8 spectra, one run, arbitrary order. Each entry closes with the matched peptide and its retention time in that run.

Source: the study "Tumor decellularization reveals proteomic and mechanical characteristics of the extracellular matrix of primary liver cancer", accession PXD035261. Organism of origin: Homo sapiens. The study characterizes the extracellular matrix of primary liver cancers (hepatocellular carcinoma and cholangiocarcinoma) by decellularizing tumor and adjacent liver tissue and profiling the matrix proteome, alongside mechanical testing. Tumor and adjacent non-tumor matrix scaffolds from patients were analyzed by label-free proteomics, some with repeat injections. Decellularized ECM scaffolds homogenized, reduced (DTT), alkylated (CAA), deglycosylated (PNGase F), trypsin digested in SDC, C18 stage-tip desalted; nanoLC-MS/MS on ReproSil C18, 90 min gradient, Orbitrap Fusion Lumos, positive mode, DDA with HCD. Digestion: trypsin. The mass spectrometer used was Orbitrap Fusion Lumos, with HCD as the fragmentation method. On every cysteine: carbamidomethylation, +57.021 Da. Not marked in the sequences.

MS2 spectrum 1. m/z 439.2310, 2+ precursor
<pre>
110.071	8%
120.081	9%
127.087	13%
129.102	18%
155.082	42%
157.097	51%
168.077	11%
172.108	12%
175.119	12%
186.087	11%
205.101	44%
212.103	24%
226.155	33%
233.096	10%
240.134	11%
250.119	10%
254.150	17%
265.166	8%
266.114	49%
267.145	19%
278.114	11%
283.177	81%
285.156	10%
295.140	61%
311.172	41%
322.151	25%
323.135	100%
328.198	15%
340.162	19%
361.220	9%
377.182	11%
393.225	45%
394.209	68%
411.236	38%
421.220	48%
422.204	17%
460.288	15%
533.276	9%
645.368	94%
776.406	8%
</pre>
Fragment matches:
mz,ion
645.368,y6
205.101,a2
460.288,y4
175.119,y1
233.096,b2
361.220,y3
776.406,y7
Top candidate: TMGQVVSR, 99%
Recorded at 22.4 min

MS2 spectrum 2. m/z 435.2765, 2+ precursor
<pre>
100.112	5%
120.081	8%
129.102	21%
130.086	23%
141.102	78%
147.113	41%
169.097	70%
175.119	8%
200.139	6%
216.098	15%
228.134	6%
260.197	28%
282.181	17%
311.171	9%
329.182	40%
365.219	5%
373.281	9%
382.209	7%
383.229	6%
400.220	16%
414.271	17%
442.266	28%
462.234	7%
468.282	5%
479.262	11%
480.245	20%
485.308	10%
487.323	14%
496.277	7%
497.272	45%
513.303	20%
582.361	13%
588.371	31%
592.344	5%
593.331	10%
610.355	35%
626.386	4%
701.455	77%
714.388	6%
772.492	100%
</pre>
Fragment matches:
mz,ion
772.492,y7
141.102,a2
701.455,y6
169.097,b2
497.272,b5
147.113,y1
329.182,internal-LTN
610.355,b6
588.371,y5
260.197,y2
442.266,internal-LTNI
130.086,y1-NH3
129.102,y1-H2O
480.245,b5-NH3
282.181,b3
400.220,internal-ALTN
216.098,internal-TN
487.323,y4
582.361,a6
479.262,b5-H2O
593.331,b6-NH3
311.171,internal-LTN-H2O
373.281,y3
228.134,internal-NI
200.139,internal-NI-CO
383.229,b4
592.344,b6-H2O
365.219,b4-H2O
Top candidate: PALTNIIK, 99%
Recorded at 48.4 min

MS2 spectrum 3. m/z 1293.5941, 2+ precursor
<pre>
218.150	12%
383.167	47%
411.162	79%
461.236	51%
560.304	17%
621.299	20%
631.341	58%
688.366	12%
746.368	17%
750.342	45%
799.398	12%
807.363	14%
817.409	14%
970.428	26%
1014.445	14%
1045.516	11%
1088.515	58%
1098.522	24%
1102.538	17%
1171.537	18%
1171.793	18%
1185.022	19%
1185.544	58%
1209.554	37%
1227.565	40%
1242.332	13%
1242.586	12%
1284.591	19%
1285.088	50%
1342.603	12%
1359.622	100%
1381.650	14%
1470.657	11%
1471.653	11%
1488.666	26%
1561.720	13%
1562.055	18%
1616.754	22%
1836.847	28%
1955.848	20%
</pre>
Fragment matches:
mz,ion
1359.622,y13
411.162,b4
1088.515,y20++
631.341,y6
461.236,y4
1285.088,parent-NH3++
383.167,a4
750.342,b7
1227.565,b11
1209.554,b11-H2O
1836.847,y17
970.428,b9
1488.666,y14
1098.522,b10
1616.754,y15
621.299,b6
1955.848,b18
1284.591,parent-H2O++
1185.022,b22++
746.368,y7
1102.538,y11
560.304,y5
807.363,b8
1342.603,y13-NH3
218.150,y2
688.366,internal-PLEGYK
1471.653,y14-H2O M+1
1045.516,y10
1470.657,y14-H2O
Top candidate: TDGHPLEGYKEPCGGLEDAVNEAK, 99%
Recorded at 34.1 min

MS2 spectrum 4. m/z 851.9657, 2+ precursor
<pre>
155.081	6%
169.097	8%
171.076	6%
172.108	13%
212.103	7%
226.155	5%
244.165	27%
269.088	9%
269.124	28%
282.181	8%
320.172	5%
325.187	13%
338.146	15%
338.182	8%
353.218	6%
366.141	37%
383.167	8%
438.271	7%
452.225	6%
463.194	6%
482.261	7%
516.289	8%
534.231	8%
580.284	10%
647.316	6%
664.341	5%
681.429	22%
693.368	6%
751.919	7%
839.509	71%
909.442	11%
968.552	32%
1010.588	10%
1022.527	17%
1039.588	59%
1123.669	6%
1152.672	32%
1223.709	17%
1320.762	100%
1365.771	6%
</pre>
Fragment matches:
mz,ion
1320.762,y12
839.509,y7
1039.588,y9
366.141,b5-NH3
968.552,y8
1152.672,y10
269.124,b4
1223.709,y11
282.181,internal-PAL
534.231,b7-NH3
169.097,internal-PA
383.167,b5
516.289,y4
482.261,internal-PALAE
212.103,b3
463.194,b6-NH3
647.316,b8-NH3
155.081,internal-GP
353.218,internal-PALA
664.341,b8
Top candidate: GGPGNPALAEPLIQNVR, 99%
Recorded at 43.3 min

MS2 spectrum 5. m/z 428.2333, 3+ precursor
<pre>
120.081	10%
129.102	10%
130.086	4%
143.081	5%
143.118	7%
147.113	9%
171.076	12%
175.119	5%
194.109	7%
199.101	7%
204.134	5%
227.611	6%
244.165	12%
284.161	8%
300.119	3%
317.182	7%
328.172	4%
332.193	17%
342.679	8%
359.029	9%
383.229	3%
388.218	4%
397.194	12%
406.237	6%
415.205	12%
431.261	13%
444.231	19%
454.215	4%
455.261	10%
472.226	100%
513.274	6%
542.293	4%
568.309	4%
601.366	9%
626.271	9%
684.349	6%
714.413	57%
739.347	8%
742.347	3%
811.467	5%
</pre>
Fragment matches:
mz,ion
472.226,b5
714.413,y7
444.231,a5
332.193,y3
431.261,y4
171.076,internal-P(+15.99)G
397.194,b4-H2O
415.205,b4
129.102,y1-H2O
601.366,y6
147.113,y1
284.161,internal-P(+15.99)GI
739.347,b8
199.101,b4-H2O++
227.611,b5-H2O++
406.237,y8++
143.081,internal-P(+15.99)G-CO
811.467,y8
328.172,b3
454.215,b5-H2O
568.309,internal-P(+15.99)GIVGQ
130.086,y1-NH3
383.229,internal-P(+15.99)GIV
Top candidate: RGNSGPP(+15.99)GIVGQK, 90%
Recorded at 20.5 min

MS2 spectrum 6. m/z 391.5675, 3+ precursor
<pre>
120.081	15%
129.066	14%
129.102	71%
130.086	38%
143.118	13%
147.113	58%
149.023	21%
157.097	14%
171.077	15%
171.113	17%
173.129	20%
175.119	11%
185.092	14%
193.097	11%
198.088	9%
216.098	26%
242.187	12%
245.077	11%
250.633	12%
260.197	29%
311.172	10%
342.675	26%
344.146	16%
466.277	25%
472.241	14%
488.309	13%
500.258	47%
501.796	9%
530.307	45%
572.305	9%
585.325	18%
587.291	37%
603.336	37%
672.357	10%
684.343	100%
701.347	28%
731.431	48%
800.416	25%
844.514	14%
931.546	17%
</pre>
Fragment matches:
mz,ion
129.102,y1-H2O
147.113,y1
731.431,y6
530.307,y10++
130.086,y1-NH3
603.336,y5
260.197,y2
216.098,internal-GAS
466.277,y8++
585.325,y5-H2O
171.113,b2
931.546,y8
344.146,internal-DEV
844.514,y7
472.241,internal-KDEV
488.309,y4
143.118,a2
242.187,y2-H2O
311.172,b4-H2O
501.796,y9++
198.088,internal-GAS-H2O
Top candidate: LGASLKDEVLK, 99%
Recorded at 32.1 min

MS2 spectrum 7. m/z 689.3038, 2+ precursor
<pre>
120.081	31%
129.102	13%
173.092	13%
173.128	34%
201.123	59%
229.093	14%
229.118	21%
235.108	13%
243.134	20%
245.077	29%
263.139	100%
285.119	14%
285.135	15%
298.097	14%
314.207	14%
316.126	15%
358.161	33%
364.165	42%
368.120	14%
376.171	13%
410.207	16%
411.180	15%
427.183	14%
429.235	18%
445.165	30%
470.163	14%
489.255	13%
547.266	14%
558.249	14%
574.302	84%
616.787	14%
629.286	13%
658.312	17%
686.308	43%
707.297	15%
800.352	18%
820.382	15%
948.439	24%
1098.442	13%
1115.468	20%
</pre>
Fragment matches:
mz,ion
263.139,y2
120.081,immonium F
445.165,internal-CHF
948.439,y8
1115.468,b11
410.207,y3
820.382,y6
707.297,y5
411.180,internal-LCH
316.126,b4
558.249,internal-LCHF
229.093,b3
470.163,b6-NH3
547.266,y4
1098.442,b11-NH3
Top candidate: GGNSNGALCHFPF, 99%
Recorded at 46.8 min

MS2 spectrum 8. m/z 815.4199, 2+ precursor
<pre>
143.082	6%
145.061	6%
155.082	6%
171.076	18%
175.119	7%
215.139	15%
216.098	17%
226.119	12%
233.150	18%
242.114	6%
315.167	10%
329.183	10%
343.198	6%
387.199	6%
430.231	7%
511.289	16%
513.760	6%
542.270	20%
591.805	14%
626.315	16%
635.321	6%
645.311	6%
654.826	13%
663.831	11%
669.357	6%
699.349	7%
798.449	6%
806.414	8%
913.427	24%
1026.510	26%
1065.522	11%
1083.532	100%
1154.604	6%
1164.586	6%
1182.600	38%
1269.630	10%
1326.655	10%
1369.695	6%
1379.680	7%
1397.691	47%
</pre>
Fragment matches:
mz,ion
1083.532,b11
1397.691,b15
1182.600,b12
1026.510,b10
913.427,b9
542.270,b11++
233.150,y2
216.098,internal-SGA
626.315,b13-H2O++
511.289,b5
215.139,y2-H2O
591.805,b12++
654.826,b14-H2O++
1065.522,b11-H2O
663.831,b14++
1269.630,b13
315.167,b3
329.183,internal-SGAL
1326.655,b14
806.414,parent-H2O++
699.349,b15++
430.231,y5-H2O
1379.680,b15-H2O
145.061,internal-SG
1369.695,a15
635.321,b13++
343.198,y4-H2O
513.760,b10++
1154.604,a12
669.357,b7
1164.586,b12-H2O
Top candidate: KGEPVSAEDLGVSGALT, 99%
Recorded at 39.2 min